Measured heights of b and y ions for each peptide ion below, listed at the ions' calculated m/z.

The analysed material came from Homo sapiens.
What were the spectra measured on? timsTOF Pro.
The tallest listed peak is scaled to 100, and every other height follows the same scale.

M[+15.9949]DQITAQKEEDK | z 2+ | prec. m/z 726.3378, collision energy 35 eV
391.128[54] (b3)
520.225[100] (y4)
776.378[10] (y6)
804.356[59] (b7)
948.463[82] (y8)

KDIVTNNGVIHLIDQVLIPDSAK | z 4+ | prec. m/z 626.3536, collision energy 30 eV
420.209[89] (y4)
421.722[48] (b8++)
456.282[36] (b4)
517.262[47] (y5)
630.346[72] (y6)
652.870[50] (b12++)
743.430[100] (y7)
830.954[91] (b15++)
842.498[60] (y8)
880.489[60] (b16++)
937.031[57] (b17++)
941.505[53] (b9)
1054.589[91] (b10)
1198.668[7] (y11)

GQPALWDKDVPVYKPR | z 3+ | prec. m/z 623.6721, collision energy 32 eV
272.172[33] (y2)
380.229[82] (y6++)
400.267[54] (y3)
448.735[67] (b8++)
467.261[77] (b5)
551.324[69] (y9++)
563.330[65] (y4)
608.838[69] (y10++)
662.398[67] (y5)
758.420[78] (y12++)
759.451[73] (y6)
793.938[98] (y13++)
799.422[37] (b14++)
842.464[100] (y14++)
858.520[34] (y7)
896.462[24] (b8)
973.547[65] (y8)
1011.489[36] (b9)
1101.641[38] (y9)
1110.558[54] (b10)
1216.668[35] (y10)

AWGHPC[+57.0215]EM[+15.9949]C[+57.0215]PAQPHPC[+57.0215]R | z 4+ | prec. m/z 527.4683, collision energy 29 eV
258.124[50] (b2)
285.134[65] (y4++)
432.202[56] (y3)
433.208[62] (y7++)
481.735[75] (y8++)
569.261[86] (y4)
666.314[100] (y5)
709.287[31] (b6)
828.331[51] (y13++)
838.330[27] (b7)
838.332[55] (b14++)
865.410[31] (y7)
962.463[32] (y8)
1269.529[41] (y10)

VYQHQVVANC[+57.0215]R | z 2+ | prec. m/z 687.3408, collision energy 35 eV
335.150[82] (y2)
449.193[51] (y3)
520.230[68] (y4)
528.257[100] (b4)
619.298[39] (y5)
656.315[23] (b5)
718.366[38] (y6)
755.383[49] (b6)
846.425[84] (y7)
854.452[43] (b7)
983.484[46] (y8)